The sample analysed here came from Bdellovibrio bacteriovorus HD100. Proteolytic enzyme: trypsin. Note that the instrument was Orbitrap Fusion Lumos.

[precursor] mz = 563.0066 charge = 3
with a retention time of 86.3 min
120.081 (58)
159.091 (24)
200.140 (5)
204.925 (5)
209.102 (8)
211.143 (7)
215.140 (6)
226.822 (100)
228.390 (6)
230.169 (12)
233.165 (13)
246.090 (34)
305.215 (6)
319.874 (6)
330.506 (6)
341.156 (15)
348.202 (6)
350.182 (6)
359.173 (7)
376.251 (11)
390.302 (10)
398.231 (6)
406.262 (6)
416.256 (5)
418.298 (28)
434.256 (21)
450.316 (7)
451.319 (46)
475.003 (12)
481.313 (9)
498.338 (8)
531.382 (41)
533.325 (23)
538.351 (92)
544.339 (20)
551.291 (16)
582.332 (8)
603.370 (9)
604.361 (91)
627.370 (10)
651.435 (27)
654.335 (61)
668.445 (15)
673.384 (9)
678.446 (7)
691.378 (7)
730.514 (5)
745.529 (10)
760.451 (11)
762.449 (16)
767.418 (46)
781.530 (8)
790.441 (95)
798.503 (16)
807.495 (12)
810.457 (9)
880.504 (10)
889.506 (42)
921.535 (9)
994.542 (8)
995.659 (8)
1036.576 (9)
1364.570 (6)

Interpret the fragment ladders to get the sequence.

Given a precursor m/z of 563.0066 and a charge of 3+, the neutral mass equals 1685.998 Da.

y ions in order from the C-terminus, measured from water plus a proton (19.018):
y1 451.319: +432.301 = K(+304.21)
y2 538.351: +87.032 = S
y3 651.435: +113.084 = L/I
y4 798.503: +147.068 = F
The last y ion falls 888.50 short of MH+, which corresponds to an open gap

b series, read from the N-terminus, beginning at a proton (1.007):
b1 434.256: +433.249 = E with the terminal +304.21
b2 533.325: +99.069 = V
b3 604.361: +71.036 = A
b4 790.441: +186.080 = W
b5 889.506: +99.065 = V
b6 1036.576: +147.070 = F
The gap from the last b ion to the whole peptide (MH+, less water) is 632.42, which corresponds to an open gap

The peptide matched here is (tmtpro)-EVAWVFISK(tmtpro); its mass is calculated as 1686.000 Da. The ladders do not distinguish L from I.

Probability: 99%
Annotation: y1 (451.319); y2 (538.351); y3 (651.435); y4 (798.503); b1 (434.256); b2 (533.325); b3 (604.361); b4 (790.441); b5 (889.506); b6 (1036.576); a1 (406.262); a4 (762.449); Imm-F (120.081); Imm-W (159.091); intact tag (305.215)